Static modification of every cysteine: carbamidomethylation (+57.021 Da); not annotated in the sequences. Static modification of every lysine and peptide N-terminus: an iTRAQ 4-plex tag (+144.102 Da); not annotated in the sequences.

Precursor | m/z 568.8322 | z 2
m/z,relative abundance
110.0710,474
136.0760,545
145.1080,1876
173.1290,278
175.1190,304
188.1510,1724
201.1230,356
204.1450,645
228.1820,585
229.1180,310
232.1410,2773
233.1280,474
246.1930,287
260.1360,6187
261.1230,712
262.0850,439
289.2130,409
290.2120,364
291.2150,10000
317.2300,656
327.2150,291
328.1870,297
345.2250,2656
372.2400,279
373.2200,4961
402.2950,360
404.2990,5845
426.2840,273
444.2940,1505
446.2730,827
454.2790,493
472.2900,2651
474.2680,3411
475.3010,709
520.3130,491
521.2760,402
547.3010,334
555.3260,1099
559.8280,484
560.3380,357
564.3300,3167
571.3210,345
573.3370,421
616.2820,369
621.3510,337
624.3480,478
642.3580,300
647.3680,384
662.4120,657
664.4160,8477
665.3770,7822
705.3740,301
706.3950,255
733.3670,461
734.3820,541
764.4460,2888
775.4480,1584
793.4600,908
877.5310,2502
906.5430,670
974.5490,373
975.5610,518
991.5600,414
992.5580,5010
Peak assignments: 145.11 is cleaved tag, 173.13 is int VT-CO, 201.12 is int VT, 232.14 is a1, 260.14 is b1, 262.09 is int TC, 291.22 is y1, 345.23 is a2, 373.22 is b2, 404.30 is y2, 444.29 is a3, 454.28 is b3-H2O, 472.29 is b3, 547.30 is y3-NH3, 555.33 is b4-H2O, 559.83 is prec-H2O 2+, 564.33 is y3, 573.34 is b4, 647.37 is y4-H2O, 665.38 is y4, 705.37 is a5, 733.37 is b5, 764.45 is y5, 877.53 is y6
Best hit: DLVTCLK
P(correct): 0.99
Modifications: only the fixed ones
Chemical formula: C44[13C]6H89N11[15N]2O14S
Calculated monoisotopic mass: 1135.6515 Da
Precursor mass error: -1.4 ppm
Intensity explained: 62%
Cleavages seen: 6 of 6
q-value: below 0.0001
Protein match: Outer dynein arm-docking complex subunit 2 (Odad2, B2RY50)
Observed mass: 1135.650 Da

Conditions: The origin of the sample is Mus musculus. The sample: material: sperm; itraq mix: Cmtm4 knockout and wild type. Digestion of the proteins employed trypsin. Acquired on Q Exactive.